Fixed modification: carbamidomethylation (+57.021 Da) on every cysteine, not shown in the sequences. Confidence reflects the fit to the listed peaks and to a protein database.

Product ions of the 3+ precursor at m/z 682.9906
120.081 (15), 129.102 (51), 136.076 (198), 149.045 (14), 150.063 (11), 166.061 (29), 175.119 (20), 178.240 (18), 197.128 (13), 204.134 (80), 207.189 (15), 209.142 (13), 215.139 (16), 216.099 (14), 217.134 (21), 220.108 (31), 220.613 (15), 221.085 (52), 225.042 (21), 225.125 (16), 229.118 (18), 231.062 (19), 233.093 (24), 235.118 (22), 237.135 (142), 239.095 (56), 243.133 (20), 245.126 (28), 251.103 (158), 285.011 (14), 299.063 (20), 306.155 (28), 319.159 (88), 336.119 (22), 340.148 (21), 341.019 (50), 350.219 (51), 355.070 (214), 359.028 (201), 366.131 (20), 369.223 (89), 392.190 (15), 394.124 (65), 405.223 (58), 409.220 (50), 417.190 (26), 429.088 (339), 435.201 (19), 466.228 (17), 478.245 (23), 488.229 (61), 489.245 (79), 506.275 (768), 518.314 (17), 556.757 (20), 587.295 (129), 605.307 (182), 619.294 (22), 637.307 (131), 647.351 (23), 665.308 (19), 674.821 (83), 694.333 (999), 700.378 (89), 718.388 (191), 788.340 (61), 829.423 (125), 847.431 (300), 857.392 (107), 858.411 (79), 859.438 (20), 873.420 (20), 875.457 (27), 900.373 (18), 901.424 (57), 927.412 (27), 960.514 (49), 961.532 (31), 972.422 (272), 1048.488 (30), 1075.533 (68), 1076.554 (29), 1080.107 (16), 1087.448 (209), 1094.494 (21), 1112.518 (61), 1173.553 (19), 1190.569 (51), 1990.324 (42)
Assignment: EAPHAVIELDN[Deamidated]YGMPFSR (99%)
PTMs: deamidation on N11 | Explained intensity: 65% | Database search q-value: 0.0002 | Order not fixed by the main ion series: E1-H4, A5-V6, F16-S17
Fragment assignments: 175.119 is y1 | 409.220 is y3 | 506.275 is y4 | 637.307 is y5 | 319.159 is y5++ | 694.333 is y6 | 857.392 is y7 | 972.422 is y8 | 1087.448 is y9 | 435.201 is b4 | 605.307 is b6 | 718.388 is b7 | 847.431 is b8 | 960.514 is b9 | 1075.533 is b10 | 1190.569 is b11 | 245.126 is y2-NH3 | 392.190 is y3-NH3 | 489.245 is y4-NH3 | 619.294 is y5-H2O | 417.190 is b4-H2O | 488.229 is b5-H2O | 587.295 is b6-H2O | 700.378 is b7-H2O | 829.423 is b8-H2O | 1173.553 is b11-NH3 | 215.139 is int(IE-CO) | 225.125 is int(IE-H2O) | 229.118 is int(LD) | 231.062 is int(DN[Deamidated]) | 235.118 is int(PH) | 243.133 is int(IE) | 306.155 is int(APH) | 336.119 is int(N[Deamidated]YG) | 394.124 is int(DN[Deamidated]Y) | 405.223 is int(PHAV) | 647.351 is int(PHAVIE) | 120.081 is imm. F | 136.076 is imm. Y

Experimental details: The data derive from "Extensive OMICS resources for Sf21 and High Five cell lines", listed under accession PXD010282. The study's record names Spodoptera frugiperda and Trichoplusia ni. Sample conditions: strain: High Five; material: cells; extract: tryptic peptides, high pH reversed-phase prefractionated; method: MaxQuant Andromeda peak list, HCD FTMS. The proteins were cleaved with trypsin. Processing: isotope clusters collapsed and converted to charge 1; other peaks left as measured.